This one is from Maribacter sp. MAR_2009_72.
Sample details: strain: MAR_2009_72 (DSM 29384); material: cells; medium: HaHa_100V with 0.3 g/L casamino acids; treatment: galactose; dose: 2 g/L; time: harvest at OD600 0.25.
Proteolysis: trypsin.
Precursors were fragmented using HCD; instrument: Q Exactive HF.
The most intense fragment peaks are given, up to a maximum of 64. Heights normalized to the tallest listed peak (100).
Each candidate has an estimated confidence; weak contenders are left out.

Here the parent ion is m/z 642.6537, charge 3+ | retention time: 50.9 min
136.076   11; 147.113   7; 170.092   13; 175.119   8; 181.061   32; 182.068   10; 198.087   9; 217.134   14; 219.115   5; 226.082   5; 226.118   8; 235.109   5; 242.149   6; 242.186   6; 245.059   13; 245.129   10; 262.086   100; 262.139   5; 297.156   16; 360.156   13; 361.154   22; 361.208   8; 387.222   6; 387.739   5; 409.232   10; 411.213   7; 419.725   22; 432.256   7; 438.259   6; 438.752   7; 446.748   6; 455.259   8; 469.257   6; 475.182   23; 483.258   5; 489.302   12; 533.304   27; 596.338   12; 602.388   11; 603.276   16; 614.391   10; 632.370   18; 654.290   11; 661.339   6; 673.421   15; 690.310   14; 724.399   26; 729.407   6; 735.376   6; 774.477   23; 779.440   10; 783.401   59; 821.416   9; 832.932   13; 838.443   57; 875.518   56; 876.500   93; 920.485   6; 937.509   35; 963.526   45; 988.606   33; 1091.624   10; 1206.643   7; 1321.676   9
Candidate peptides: {"NM(ox)VPFDDKSPFVTSGIR": "almost certain, 99%"}
Modifications: oxidation on M2 | Elemental formula: C85H132N22O27S | Matched intensity: 52% | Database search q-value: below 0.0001 | Neutral mass: 1924.939 Da | Order taken from the database: N1-M2, P4-F5, S14-I16
Fragment matches: 175.119 -> y1 | 432.256 -> y4 | 533.304 -> y5 | 632.370 -> y6 | 779.440 -> y7 | 876.500 -> y8 | 438.752 -> y8 2+ | 963.526 -> y9 | 1091.624 -> y10 | 1206.643 -> y11 | 1321.676 -> y12 | 661.339 -> y12 2+ | 783.401 -> y14 2+ | 832.932 -> y15 2+ | 262.086 -> b2 | 361.154 -> b3 | 198.087 -> b2-CH4SO | 245.059 -> b2-NH3 | 297.156 -> b3-CH4SO | 217.134 -> internal PF-CO | 245.129 -> internal PF | 360.156 -> internal PFD | 475.182 -> internal PFDD | 603.276 -> internal PFDDK | 690.310 -> internal PFDDKS